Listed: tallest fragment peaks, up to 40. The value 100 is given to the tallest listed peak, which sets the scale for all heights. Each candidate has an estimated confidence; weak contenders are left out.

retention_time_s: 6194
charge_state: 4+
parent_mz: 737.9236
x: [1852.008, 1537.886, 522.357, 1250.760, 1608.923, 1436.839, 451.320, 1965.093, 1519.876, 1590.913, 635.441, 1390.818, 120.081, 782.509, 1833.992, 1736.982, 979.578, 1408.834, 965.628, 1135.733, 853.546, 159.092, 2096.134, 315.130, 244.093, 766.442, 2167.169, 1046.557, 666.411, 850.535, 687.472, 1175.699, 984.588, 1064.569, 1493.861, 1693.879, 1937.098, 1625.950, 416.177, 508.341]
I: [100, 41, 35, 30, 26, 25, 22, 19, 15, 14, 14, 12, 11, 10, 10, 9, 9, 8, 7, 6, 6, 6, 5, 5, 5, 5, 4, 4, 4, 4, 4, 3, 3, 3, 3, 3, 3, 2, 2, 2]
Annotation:
ion	m/z
b11	1852.008
b8	1537.886
y2	522.357
b6	1250.760
b9	1608.923
b7	1436.839
y1	451.320
b12	1965.093
b8-H2O	1519.876
b9-H2O	1590.913
y3	635.441
Imm-F	120.081
y4	782.509
b11-H2O	1833.992
b10	1736.982
a7	1408.834
b3	965.628
b5	1135.733
y5	853.546
Imm-W	159.092
b13	2096.134
int AQD	315.130
int QD	244.093
b14	2167.169
y6	984.588
a12	1937.098
int TAQD	416.177
Peptide matches:
1. [+304.2071]-K[+304.2071]LDGLDWTAQDIMAFLAK[+304.2071] (confidence 99%)
Formula: C117[13C]21H221N25[15N]6O36S
Monoisotopic mass: 2947.6663 Da
Error: -0.3 ppm
Cleavages seen: 14 of 17
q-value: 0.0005
Taxon: Rattus norvegicus
Neutral mass: 2947.665 Da
Order not fixed by the main ion series: K1-D3, G4-L5

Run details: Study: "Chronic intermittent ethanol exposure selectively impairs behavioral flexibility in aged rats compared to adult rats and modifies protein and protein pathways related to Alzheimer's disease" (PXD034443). The sample under study is from Rattus norvegicus. Sample conditions: material: hippocampus; time: aged (70 weeks old at start); tmt mix: ethanol gavage and water gavage rats; fraction: 5. Digest: trypsin. For these measurements the instrument was Q Exactive HF.